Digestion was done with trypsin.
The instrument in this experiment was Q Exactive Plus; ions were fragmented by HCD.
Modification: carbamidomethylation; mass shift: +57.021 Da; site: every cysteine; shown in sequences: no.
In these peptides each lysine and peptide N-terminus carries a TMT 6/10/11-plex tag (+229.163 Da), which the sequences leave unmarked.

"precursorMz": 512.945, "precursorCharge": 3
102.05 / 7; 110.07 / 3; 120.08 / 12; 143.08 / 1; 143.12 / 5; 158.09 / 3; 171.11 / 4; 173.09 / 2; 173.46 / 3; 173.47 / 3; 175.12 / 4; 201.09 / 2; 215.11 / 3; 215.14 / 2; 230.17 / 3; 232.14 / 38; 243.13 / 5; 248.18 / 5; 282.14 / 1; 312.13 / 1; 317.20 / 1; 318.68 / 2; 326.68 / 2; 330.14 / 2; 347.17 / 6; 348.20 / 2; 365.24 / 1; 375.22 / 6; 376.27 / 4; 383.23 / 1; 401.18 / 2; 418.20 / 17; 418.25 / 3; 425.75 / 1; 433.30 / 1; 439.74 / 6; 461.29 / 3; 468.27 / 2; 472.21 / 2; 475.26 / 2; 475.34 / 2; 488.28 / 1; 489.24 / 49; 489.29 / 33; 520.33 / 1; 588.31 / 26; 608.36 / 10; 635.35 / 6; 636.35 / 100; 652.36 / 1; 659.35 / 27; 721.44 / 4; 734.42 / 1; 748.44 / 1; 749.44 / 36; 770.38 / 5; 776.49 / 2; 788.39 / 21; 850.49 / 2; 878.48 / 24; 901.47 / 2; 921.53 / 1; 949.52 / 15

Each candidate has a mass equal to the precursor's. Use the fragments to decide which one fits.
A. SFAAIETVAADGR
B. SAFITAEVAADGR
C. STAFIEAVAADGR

Choice C, STAFIEAVAADGR. The matched b and y ions number 8 for A, 10 for B and 16 for C.

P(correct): 99%
Assignments: immonium E (102.05); immonium F (120.08); internal AA (143.08); internal AV-CO (143.12); y1-NH3 (158.09); internal AV (171.11); internal TA (173.09); y1 (175.12); internal EA (201.09); y2-NH3 (215.11); internal IE-CO (215.14); cleaved tag (230.17); y2 (232.14); internal IE (243.13); b1 (317.20); y3-NH3 (330.14); y3 (347.17); y4-NH3 (401.18); y4 (418.20); b2 (418.25); a3 (461.29); y5-NH3 (472.21); y5 (489.24); b3 (489.29); y6 (588.31); a4 (608.36); b4 (636.35); y7 (659.35); a5 (721.44); b5 (749.44); y8-H2O (770.38); y8 (788.39); a6 (850.49); b6 (878.48); y9 (901.47); a7 (921.53); b7 (949.52)